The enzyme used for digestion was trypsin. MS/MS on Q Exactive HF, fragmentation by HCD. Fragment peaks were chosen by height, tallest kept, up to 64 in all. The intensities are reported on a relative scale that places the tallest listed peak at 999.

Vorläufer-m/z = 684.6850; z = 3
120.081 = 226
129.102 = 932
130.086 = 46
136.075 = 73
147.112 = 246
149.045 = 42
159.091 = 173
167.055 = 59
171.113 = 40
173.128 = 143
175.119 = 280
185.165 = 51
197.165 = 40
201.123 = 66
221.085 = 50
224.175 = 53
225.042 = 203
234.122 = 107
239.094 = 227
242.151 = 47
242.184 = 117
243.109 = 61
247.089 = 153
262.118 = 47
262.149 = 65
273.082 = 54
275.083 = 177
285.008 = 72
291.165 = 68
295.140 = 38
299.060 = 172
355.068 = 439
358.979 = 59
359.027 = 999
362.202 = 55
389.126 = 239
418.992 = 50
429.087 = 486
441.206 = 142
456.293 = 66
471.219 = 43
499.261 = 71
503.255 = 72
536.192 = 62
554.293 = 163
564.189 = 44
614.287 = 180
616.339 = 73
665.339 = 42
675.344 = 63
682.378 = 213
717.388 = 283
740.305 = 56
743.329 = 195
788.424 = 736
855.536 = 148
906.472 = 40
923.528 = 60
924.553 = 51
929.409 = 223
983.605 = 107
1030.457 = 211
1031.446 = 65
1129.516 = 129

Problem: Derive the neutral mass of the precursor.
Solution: 2051.033 Da, found by subtracting 1.00728 from the m/z and multiplying the difference by 3.

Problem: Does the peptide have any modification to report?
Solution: No reportable modification.

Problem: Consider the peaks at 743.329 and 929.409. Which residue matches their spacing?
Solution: The spacing of 186.080 matches tryptophan (W), whose residue mass is 186.079.

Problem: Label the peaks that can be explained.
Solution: 147.112 = y1 +K, 291.165 = y3 +SG, 362.202 = y4 +A, 499.261 = y5 +H, 614.287 = y6 +D, 743.329 = y7 +E, 929.409 = y8 +W, 1030.457 = y9 +T, 1129.516 = y10 +V, 242.184 = b2 +KL, 923.528 = b8, 129.102 = y1-H2O, 130.086 = y1-NH3, 224.175 = b2-H2O, 441.206 = int. PTNQ, 554.293 = int. PTNQL, 159.091 = immonium W

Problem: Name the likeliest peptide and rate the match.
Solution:
1. KLPTNQLQVTWEDHASGK, probability 0.99

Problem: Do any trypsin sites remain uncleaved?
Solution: The sequence shows 1: after K1.